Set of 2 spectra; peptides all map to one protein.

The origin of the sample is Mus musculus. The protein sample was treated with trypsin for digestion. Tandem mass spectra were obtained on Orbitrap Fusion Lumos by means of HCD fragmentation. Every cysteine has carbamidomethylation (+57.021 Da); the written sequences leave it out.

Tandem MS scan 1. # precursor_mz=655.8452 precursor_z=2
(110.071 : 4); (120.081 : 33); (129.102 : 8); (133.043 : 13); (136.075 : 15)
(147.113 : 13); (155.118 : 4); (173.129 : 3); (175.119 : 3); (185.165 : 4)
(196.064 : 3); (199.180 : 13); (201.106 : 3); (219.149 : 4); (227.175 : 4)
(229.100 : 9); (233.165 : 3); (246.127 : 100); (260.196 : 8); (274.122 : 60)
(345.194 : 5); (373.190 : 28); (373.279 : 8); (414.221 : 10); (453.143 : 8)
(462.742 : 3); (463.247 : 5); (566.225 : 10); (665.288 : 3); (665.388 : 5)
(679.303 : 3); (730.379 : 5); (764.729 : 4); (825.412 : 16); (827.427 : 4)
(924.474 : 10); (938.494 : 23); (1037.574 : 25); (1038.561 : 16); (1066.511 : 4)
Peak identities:
  147.113 y(1)
  260.196 y(2)
  373.279 y(3)
  665.388 y(5)
  825.412 y(6)
  938.494 y(7)
  1037.574 y(8)
  274.122 b(2)
  373.190 b(3)
  129.102 y(1)-H2O
  133.043 a(1)
  246.127 a(2)
  345.194 a(3)
  199.180 internal-LL-CO
  227.175 internal-LL
  453.143 internal-CYE
  566.225 internal-LCYE
  136.075 immonium Y
Interpretation: CLVLCYELLK
Certainty: secure

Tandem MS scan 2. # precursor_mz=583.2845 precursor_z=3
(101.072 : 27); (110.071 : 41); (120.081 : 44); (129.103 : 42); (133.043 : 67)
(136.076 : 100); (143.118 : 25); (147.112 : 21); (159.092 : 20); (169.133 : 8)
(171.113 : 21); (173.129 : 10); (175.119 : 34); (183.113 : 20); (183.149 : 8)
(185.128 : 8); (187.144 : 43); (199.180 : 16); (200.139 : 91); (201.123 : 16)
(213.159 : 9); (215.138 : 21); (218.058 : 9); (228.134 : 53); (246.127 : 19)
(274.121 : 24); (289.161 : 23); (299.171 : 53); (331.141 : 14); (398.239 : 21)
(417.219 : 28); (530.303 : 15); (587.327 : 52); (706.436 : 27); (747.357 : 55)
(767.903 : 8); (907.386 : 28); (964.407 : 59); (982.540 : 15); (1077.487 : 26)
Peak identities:
  175.119 y(1)
  289.161 y(2)
  417.219 y(3)
  530.303 y(4)
  587.327 y(5)
  747.357 y(6)
  907.386 y(7)
  964.407 y(8)
  1077.487 y(9)
  228.134 b(2)
  299.171 b(3)
  398.239 b(4)
  200.139 a(2)
  143.118 internal-AV-CO
  171.113 internal-AV
  185.128 internal-LA
  213.159 internal-VL
  218.058 internal-GC
  246.127 internal-LC-CO
  274.121 internal-LC
  331.141 internal-CLG
  101.072 immonium Q
  133.043 immonium C(cam)
Interpretation: NLAVLCLGCCGLQNR
Certainty: secure

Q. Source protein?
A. Non-SMC condensin I complex, subunit G (Ncapg, E9PWG6).

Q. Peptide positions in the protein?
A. CLVLCYELLK (558-567), NLAVLCLGCCGLQNR (600-614).

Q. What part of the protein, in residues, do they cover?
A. 2%, that is 25 of 1004 residues.